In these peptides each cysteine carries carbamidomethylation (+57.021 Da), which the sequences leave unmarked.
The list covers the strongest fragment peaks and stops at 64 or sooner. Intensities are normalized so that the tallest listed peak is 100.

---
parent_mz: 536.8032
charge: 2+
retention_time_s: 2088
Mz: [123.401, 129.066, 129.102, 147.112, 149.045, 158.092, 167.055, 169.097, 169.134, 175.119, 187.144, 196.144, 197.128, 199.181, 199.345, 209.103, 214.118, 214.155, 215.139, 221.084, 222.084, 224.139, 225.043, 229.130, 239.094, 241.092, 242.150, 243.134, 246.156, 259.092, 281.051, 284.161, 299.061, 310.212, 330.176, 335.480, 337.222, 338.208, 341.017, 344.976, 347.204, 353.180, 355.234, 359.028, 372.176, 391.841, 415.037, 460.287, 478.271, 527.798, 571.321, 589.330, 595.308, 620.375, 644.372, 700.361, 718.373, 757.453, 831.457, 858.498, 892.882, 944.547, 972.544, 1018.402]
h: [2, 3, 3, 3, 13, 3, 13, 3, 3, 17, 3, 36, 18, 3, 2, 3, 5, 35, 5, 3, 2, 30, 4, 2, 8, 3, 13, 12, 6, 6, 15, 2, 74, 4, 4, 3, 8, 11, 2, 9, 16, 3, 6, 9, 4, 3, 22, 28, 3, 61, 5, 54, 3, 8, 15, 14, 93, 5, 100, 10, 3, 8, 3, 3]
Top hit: QLIEELTAR
Conf.: 0.99
Alternative assignments: n/a
PTMs: none
Chemical formula: C46H81N13O16
Calculated monoisotopic mass: 1071.5924 Da
Precursor mass error: -0.5 ppm
Assignments:
158.092,y1-NH3
175.119,y1
187.144,int. LT-CO
197.128,int. LT-H2O
214.155,a2
215.139,int. LT
224.139,b2-H2O
229.130,y2-NH3
242.150,b2
243.134,int. IE
246.156,y2
259.092,int. EE
330.176,y3-NH3
337.222,b3-H2O
338.208,b3-NH3
347.204,y3
355.234,b3
372.176,int. IEE
460.287,y4
527.798,precursor-H2O^2
571.321,y5-H2O
589.330,y5
595.308,b5-H2O
700.361,y6-H2O
718.373,y6
831.457,y7
944.547,y8

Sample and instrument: The protease used was trypsin. The peptides were measured on Orbitrap Fusion.